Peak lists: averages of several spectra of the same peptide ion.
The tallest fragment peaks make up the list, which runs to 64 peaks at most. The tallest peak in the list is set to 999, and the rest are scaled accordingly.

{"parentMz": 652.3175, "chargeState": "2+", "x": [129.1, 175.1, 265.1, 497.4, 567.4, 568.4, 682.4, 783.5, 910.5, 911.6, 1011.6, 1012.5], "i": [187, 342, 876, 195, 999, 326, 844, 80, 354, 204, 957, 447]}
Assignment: YETEVDHLAAR, probability 99%
Modified residues: none
Molecular formula: C56H86N16O20
Calculated monoisotopic mass: 1302.6204 Da
Explained intensity: 95%
Bond coverage: 5 of 10
Peak assignments: y1 175.1 | y5 567.4 | y6 682.4 | y8 910.5 | y9 1011.6 | y9-18^2 497.4 | a2 265.1 | y5 13C 568.4 | y8 13C 911.6 | y9 13C 1012.5

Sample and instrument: Taxon: Zea mays. Fragmentation = HCD. Fragment tolerance: 0.5 m/z.